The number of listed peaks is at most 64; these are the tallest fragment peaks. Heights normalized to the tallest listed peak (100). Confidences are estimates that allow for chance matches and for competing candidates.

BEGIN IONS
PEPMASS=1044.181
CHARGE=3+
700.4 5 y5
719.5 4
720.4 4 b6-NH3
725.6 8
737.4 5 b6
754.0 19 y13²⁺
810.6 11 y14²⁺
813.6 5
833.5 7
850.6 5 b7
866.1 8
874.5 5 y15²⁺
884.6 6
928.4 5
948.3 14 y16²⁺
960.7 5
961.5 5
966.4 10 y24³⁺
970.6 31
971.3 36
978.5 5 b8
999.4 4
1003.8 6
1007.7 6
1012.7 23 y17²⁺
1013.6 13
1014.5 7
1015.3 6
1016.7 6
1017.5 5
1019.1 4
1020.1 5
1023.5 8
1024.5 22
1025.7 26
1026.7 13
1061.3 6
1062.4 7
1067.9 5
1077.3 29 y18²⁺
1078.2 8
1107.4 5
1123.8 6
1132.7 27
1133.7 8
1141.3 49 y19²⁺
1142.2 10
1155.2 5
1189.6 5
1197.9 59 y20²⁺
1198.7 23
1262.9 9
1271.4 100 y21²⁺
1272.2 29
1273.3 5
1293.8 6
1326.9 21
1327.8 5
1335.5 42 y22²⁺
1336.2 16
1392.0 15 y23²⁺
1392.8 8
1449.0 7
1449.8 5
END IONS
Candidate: SFNLQFLQEEFQIGAEHVEALYQYAR, very high, 99%
Modifications: none | Elemental formula: C144H208N36O43 | Theoretical neutral mass: 3129.5196 Da | Explained intensity: 46% | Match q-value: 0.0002 | Source protein: Eukaryotic translation initiation factor 3 subunit E (CHLRE_12g498100v5, A8JGK5) | Residues: 112-137 | Taxon: Chlamydomonas reinhardtii

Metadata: The sample was prepared from Chlamydomonas reinhardtii. Experimental condition: run type: fraction series; strain: UTEX 2337 (cell wall-less); material: whole cells; extract: nuclear extract (CelLytic PN kit); method: size exclusion fractionation (BioSep-SEC-s4000), Orbitrap Fusion; fraction: 27. Proteins were proteolysed with trypsin. Expect fragment mass errors of up to 0.5 m/z.